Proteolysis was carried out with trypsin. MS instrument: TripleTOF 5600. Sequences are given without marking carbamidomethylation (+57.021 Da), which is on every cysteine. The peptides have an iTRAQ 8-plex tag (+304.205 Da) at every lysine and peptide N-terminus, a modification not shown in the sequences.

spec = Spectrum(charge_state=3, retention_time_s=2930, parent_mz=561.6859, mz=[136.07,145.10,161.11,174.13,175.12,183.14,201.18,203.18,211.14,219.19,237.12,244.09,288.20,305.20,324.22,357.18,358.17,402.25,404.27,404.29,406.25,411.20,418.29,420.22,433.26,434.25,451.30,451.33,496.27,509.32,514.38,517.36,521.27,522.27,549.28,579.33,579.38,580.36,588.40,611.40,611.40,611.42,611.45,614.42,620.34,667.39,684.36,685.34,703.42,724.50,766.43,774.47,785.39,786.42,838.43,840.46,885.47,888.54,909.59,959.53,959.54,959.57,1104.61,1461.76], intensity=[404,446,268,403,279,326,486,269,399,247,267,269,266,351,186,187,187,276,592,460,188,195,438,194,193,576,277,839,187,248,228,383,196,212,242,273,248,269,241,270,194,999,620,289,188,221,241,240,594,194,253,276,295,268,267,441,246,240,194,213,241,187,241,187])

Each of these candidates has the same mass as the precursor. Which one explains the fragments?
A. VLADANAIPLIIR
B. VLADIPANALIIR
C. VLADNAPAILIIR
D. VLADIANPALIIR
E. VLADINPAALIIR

Answer: A, VLADANAIPLIIR. How many b and y ions match? 11 for A, 6 for B, 6 for C, 6 for D and 6 for E.

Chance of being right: 0.99
Fragment assignments: 175.12 -> y1 | 288.20 -> y2 | 404.27 -> b1 | 517.36 -> b2 | 588.40 -> b3 | 611.42 -> y5 | 703.42 -> b4 | 724.50 -> y6 | 774.47 -> b5 | 909.59 -> y8 | 959.54 -> b7